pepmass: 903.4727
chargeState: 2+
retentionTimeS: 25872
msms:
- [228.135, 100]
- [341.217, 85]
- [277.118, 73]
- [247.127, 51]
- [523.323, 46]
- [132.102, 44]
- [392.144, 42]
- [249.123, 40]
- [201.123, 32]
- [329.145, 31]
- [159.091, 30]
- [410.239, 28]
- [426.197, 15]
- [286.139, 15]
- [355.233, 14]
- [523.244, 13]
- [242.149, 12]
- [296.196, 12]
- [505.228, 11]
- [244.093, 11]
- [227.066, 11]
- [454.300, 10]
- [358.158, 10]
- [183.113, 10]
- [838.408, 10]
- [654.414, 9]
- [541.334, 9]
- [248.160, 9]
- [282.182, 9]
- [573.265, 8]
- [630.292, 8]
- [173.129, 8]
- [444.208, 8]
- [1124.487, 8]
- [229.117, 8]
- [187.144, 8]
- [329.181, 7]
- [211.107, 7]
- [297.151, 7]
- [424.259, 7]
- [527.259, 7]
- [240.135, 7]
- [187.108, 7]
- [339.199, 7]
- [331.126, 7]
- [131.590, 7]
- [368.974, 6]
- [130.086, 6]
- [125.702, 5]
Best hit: VQLLSIWSADGLFEDL (0.99)
Modified residues: none
Elemental formula: C84H128N18O26
Calculated mass: 1804.9247 Da
Backbone bonds with an ion: 8 of 15
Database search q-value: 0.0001
Protein: Ribosome assembly factor mrt4 (TRIADDRAFT_51180, B3SD18)
Location: 221-236
Neutral mass: 1804.931 Da
Order taken from the database: V1-Q2, W7-L12, F13-E14
Matched peaks: y1 132.102 | imm(W) 159.091 | internal LS-CO 173.129 | internal LS-H2O 183.113 | internal LS 201.123 | b2-NH3 211.107 | b2 228.135 | y2-H2O 229.117 | internal QL 242.149 | internal ADG 244.093 | y2 247.127 | internal FE-CO 249.123 | internal FE 277.118 | internal DGL 286.139 | internal SADG 331.126 | b3 341.217 | internal QLL 355.233 | y3-H2O 358.158 | internal FED 392.144 | b4 454.300 | y4-H2O 505.228 | y4 523.244 | b5-H2O 523.323 | b5 541.334 | b6 654.414

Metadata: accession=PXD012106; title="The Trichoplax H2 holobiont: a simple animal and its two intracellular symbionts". Sample species: Trichoplax sp. H2. Experimental condition: material: whole animals. Digestion was done with trypsin. The fragmentation method was HCD, and the measurements were made on Q Exactive.